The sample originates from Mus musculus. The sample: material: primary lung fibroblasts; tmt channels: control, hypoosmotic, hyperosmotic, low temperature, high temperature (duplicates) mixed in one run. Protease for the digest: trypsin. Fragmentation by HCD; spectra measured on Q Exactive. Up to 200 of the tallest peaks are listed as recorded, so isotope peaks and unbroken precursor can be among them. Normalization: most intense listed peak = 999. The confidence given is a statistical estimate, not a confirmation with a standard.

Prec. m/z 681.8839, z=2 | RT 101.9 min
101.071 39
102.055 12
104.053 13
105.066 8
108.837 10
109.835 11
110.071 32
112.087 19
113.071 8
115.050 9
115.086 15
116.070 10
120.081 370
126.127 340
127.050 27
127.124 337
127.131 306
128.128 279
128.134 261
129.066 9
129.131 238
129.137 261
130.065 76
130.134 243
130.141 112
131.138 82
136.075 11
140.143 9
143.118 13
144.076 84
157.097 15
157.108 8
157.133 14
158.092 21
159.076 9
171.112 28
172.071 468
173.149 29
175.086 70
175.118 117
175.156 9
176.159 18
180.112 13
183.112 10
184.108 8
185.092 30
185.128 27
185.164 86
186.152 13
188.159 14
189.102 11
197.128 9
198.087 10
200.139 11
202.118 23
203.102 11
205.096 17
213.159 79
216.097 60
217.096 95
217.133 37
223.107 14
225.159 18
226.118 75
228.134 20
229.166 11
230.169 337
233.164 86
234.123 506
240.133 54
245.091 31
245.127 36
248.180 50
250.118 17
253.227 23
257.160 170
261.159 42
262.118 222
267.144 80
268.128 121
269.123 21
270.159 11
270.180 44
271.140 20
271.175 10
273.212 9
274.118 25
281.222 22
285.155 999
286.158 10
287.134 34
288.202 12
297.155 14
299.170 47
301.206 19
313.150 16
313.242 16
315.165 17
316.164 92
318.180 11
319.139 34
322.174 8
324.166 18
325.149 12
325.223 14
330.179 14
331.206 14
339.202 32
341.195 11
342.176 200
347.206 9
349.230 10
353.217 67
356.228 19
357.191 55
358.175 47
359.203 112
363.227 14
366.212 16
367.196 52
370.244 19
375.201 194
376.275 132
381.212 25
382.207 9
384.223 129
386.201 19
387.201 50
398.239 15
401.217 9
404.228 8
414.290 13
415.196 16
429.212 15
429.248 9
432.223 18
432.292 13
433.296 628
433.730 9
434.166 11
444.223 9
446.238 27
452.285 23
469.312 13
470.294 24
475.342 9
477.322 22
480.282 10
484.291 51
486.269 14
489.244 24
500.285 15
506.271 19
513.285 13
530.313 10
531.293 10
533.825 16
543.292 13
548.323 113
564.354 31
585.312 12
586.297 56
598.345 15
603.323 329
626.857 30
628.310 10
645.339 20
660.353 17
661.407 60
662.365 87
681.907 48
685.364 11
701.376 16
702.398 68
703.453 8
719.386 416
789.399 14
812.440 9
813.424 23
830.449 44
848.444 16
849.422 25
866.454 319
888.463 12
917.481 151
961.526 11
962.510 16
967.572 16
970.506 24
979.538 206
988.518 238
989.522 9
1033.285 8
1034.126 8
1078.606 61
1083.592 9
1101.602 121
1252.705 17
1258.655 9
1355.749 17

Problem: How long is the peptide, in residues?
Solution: Number of residues: 11.

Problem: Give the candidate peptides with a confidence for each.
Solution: NGLVLFGNDGK(+229.16)
Posterior probability: 99%

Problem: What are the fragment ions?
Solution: [(285.155, "b3"), (433.296, "y2"), (172.071, "b2"), (719.386, "y5"), (120.081, "F immonium"), (126.127, "reporter"), (230.169, "intact tag"), (127.124, "reporter"), (866.454, "y6"), (127.131, "reporter"), (128.128, "reporter"), (129.137, "reporter"), (128.134, "reporter"), (130.134, "reporter"), (129.131, "reporter"), (979.538, "y7"), (257.160, "a3"), (376.275, "y1"), (384.223, "b4"), (268.128, "b3-NH3"), (548.323, "y3"), (130.141, "reporter"), (662.365, "y4"), (233.164, "int LF-CO"), (185.164, "int LV-CO"), (144.076, "a2"), (131.138, "reporter"), (267.144, "b3-H2O"), (213.159, "int LV"), (1078.606, "y8"), (367.196, "b4-NH3"), (270.180, "int GLV"), (261.159, "int LF"), (319.139, "int FGN"), (171.112, "int GL"), (849.422, "y6-NH3"), (645.339, "y4-NH3"), (356.228, "a4"), (432.223, "int LFGN"), (205.096, "int FG"), (701.376, "y5-H2O"), (366.212, "b4-H2O"), (848.444, "y6-H2O"), (962.510, "y7-NH3"), (143.118, "int GL-CO"), (434.166, "int FGND"), (318.180, "int LFG"), (961.526, "y7-H2O"), (286.158, "b3 13C"), (530.313, "y3-H2O"), (480.282, "b5-NH3"), (531.293, "y3-NH3"), (433.730, "y6^2")]

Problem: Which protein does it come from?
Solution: Mitochondrial 10-formyltetrahydrofolate dehydrogenase (Aldh1l2, Q8K009), residues 296 to 306.

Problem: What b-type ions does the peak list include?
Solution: b2, b3 and b4.

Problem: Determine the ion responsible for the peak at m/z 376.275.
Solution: The identity of the m/z 376.275 peak is y1: the last residue (K), charge 1+.

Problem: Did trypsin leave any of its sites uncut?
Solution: Missed sites: 0.